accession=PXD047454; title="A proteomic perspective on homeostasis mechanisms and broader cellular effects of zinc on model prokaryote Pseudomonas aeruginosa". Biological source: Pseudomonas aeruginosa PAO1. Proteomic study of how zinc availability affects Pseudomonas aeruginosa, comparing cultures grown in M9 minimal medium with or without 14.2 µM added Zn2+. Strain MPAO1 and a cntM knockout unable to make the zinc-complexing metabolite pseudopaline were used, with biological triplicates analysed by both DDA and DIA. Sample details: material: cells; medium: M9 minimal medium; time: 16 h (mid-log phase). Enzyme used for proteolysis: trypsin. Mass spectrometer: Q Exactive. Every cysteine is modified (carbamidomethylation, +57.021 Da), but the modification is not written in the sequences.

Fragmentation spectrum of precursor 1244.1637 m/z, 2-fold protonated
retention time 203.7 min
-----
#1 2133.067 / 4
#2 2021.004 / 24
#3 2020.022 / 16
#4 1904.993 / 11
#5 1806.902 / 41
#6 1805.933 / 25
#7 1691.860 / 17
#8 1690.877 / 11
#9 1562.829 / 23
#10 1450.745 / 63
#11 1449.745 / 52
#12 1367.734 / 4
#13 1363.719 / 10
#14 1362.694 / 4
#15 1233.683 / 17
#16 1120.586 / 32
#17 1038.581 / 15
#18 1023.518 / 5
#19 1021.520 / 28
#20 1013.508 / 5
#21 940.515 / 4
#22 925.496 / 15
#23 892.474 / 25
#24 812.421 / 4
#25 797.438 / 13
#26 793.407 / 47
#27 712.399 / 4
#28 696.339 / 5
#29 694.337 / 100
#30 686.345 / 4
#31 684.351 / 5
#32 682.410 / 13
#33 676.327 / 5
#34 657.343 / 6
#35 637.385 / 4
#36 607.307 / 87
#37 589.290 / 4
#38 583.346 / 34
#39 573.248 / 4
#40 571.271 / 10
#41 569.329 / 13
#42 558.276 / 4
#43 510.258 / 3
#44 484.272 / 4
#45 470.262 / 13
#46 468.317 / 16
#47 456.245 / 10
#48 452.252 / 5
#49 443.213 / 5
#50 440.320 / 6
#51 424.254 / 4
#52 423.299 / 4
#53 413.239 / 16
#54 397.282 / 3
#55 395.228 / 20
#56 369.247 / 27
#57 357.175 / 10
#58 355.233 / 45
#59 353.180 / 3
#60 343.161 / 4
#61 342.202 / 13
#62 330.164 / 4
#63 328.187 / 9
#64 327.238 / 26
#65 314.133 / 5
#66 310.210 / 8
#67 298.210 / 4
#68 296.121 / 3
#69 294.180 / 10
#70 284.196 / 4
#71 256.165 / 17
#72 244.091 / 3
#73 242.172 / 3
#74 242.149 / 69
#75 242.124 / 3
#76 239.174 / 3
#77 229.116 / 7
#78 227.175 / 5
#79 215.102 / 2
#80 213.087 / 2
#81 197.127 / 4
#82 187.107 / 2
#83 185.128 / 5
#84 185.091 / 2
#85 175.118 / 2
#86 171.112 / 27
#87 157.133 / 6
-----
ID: VAALLDVDQISEIVEVVSPDTFK
Match probability: 50%
Next best: VAALLDVDQLSEIVEVVSPDTFK - 50%
Fragment matches (top candidate):
int(AL-CO): 157.133
b2: 171.112
int(SP): 185.091
int(AL): 185.128
int(VS): 187.107
int(PD): 213.087
int(DV): 215.102
int(LL): 227.175
int(LD): 229.116
b3: 242.149
int(DQ): 244.091
int(AAL): 256.165
y2: 294.180
int(PDT-H2O): 296.121
int(ALL): 298.210
int(PDT): 314.133
a4: 327.238
int(LDV): 328.187
int(ISE): 330.164
int(LLD): 342.202
int(VDQ): 343.161
b4: 355.233
int(DQI): 357.175
int(AALL): 369.247
y3: 395.228
int(ALLD): 413.239
a5: 440.320
int(LDVD): 443.213
int(VDQI): 456.245
b5: 468.317
y4: 510.258
b6: 583.346
y5: 607.307
y6-H2O: 676.327
b7: 682.410
y6: 694.337
y7: 793.407
b8: 797.438
y8: 892.474
b9: 925.496
y9: 1021.520
b10: 1038.581
y10: 1120.586
b13: 1367.734
y13: 1449.745
y13 iso1: 1450.745
y14: 1562.829
y15: 1690.877
y17: 1904.993
y18: 2020.022